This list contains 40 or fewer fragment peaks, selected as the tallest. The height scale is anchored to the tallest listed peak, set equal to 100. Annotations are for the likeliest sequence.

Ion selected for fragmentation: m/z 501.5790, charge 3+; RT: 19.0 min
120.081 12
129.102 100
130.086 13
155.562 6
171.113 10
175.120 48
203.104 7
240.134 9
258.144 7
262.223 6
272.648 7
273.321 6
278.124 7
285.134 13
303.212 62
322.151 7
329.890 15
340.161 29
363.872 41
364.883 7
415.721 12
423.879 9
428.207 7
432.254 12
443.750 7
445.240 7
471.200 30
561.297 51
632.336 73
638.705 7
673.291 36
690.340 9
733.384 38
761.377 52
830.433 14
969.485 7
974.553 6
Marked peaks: 175.120 (y1), 303.212 (y2), 432.254 (y3), 561.297 (y4), 632.336 (y5), 733.384 (y6), 830.433 (y7), 415.721 (y7^2), 203.104 (b2), 340.161 (b3), 673.291 (b6), 322.151 (b3-H2O), 240.134 (EK-H2O internal), 258.144 (EK internal), 285.134 (HF internal), 471.200 (HFGE internal), 120.081 (immonium F)
Peptide candidates: {"TTHFGEPTAEEKR": "99%"}
Mass error: -0.6 ppm | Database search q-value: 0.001 | Source protein: Aminopeptidase P (APP, A0A144A2H0) | Position in protein: 585-597 | Residues whose order the peaks leave open: F4-E6

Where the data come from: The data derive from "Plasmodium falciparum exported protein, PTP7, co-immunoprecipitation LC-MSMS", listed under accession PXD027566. The sample analysed here came from Plasmodium falciparum 3D7. Trophozoite-infected RBCs lysed in 1% Triton X-100; GFP-Trap pull-down; on-bead elution with formic acid/trifluoroethanol, TCEP reduction, trypsin digestion; ESI LC-MS/MS on Q Exactive HF. Recorded for this sample: material: infected red blood cells, mid-trophozoite stage; genotype: PTP7-GFP endogenous tag; treatment: GFP-Trap pull-down of PTP7-GFP; time: mid-trophozoite stage; medium: RPMI 1640 with human serum and AlbuMAX II, human red blood cells; extract: co-immunoprecipitation eluate (GFP-Trap). Peptides were produced with trypsin as the protease. What were the spectra measured on? Q Exactive HF.